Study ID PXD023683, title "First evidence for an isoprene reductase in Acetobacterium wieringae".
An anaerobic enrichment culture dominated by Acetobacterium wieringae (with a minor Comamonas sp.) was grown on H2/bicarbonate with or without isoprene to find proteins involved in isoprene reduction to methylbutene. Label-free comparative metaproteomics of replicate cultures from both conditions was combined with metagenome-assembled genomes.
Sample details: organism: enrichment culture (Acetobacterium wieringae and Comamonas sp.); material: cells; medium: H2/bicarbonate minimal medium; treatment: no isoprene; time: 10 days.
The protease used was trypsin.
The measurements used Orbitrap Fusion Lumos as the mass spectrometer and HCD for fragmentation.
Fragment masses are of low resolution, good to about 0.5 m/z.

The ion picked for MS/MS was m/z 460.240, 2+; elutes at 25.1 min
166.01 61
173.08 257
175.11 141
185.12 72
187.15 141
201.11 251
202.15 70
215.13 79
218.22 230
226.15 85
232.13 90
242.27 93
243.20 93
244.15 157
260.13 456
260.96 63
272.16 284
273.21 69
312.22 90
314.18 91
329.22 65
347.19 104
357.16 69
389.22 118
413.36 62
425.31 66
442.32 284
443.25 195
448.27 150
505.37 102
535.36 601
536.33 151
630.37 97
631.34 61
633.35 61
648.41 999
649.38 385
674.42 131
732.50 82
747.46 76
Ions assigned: 218.22: y2 | 347.19: y3 | 448.27: y4 | 535.36: y5 | 648.41: y6 | 747.46: y7 | 173.08: b2 | 272.16: b3 | 201.11: y2-NH3 | 329.22: y3-H2O | 630.37: y6-H2O | 244.15: a3 | 357.16: a4 | 536.33: y5 isotope | 649.38: y6 isotope
Best hit: DGVLSTEAK
Conf.: 99%
Precursor neutral mass: 918.465 Da